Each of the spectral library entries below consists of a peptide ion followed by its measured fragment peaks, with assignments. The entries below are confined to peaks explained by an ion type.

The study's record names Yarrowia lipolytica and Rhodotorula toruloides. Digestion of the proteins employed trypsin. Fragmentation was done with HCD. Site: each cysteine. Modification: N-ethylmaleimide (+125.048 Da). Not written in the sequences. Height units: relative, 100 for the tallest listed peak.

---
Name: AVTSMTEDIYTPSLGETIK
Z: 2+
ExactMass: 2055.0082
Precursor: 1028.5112
mz_array: [129.103, 143.117, 171.112, 272.161, 341.182, 359.193, 361.246, 421.178, 472.223, 547.310, 573.270, 591.286, 660.400, 817.353, 835.354, 844.483, 945.532, 948.441, 1019.517, 1108.597, 1212.552, 1221.680, 1336.711, 1465.755, 1566.805, 1697.851]
intensity_array: [3, 8, 7, 6, 15, 4, 11, 5, 11, 18, 5, 9, 7, 7, 26, 97, 65, 10, 6, 100, 7, 21, 39, 26, 31, 6]
assignment: ["y1-H2O", "a2", "b2", "b3", "b4-H2O", "b4", "y3", "TSMT internal", "b5-H2O", "y5", "b6-H2O", "b6", "y6", "b8-H2O", "b8", "y8", "y9", "b9", "precursor-H2O²⁺", "y10", "b11", "y11", "y12", "y13", "y14", "y15"]
How sure: confident

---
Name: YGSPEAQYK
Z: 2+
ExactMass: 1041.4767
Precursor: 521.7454
mz_array: [129.102, 136.075, 145.060, 147.112, 221.091, 280.129, 308.124, 310.176, 368.186, 402.697, 411.702, 509.266, 638.310, 735.366, 822.396, 879.418]
intensity_array: [9, 70, 6, 10, 48, 7, 27, 7, 64, 45, 22, 25, 11, 100, 30, 61]
assignment: ["y1-H2O", "Imm-Y", "GS internal", "y1", "b2", "a3", "b3", "y2", "y6²⁺", "y7-H2O²⁺", "y7²⁺", "y4", "y5", "y6", "y7", "y8"]
How sure: confident

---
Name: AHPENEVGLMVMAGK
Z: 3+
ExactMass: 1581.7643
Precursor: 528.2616
mz_array: [110.071, 129.102, 143.117, 147.112, 171.111, 204.133, 209.102, 275.170, 302.152, 318.664, 331.132, 339.644, 341.145, 406.211, 417.690, 453.254, 470.188, 474.229, 505.280, 549.243, 569.258, 636.321, 650.289, 661.257, 678.285, 687.843, 749.400, 777.354, 806.427, 834.375, 905.499, 947.462, 1078.504]
intensity_array: [3, 4, 9, 4, 3, 7, 10, 16, 4, 7, 5, 9, 5, 28, 5, 3, 18, 3, 36, 12, 4, 58, 6, 3, 94, 3, 13, 12, 100, 45, 4, 21, 5]
assignment: ["Imm-H", "y1-H2O", "GL-CO internal", "y1", "GL internal", "y2", "b2", "y3", "GLM internal", "y6²⁺", "b6-NH3²⁺", "b6²⁺", "PEN internal", "y4", "b8²⁺", "y9²⁺", "PENE internal", "b9²⁺", "y5", "b5", "PENEV internal", "y6", "a6", "b6-NH3", "b6", "y13²⁺", "y7", "b7", "y8", "b8", "y9", "b9", "b10"]
How sure: confident